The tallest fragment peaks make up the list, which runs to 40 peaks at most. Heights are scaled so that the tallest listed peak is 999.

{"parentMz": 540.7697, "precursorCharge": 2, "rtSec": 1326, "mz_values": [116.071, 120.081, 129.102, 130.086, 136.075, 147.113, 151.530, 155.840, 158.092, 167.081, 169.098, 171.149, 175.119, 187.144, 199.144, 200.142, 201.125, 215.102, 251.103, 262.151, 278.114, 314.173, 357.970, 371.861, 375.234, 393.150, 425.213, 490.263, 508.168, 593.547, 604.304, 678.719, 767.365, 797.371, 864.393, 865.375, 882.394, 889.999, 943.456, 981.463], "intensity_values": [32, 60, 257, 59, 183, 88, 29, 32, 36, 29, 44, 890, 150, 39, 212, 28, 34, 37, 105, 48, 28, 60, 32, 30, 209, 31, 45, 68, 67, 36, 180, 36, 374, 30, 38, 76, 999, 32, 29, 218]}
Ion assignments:
Y immonium: 136.075
y1-17: 158.092
a2: 171.149
y1: 175.119
b2: 199.144
internal LS: 201.125
internal VD: 215.102
y2: 262.151
internal YN: 278.114
b3: 314.173
y3: 375.234
y4: 490.263
internal DYND: 508.168
y5: 604.304
y6: 767.365
y7-17: 865.375
y7: 882.394
y8: 981.463
Match: VVDYNDLSR
Match probability: 0.99
Mass error: +0.1 ppm; Cleavages seen: 8 of 8; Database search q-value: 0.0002

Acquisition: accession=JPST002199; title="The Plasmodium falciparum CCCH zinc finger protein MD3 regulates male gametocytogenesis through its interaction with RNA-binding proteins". The sample: organism: Plasmodium falciparum. Protease used: trypsin. Fragmentation mode: HCD.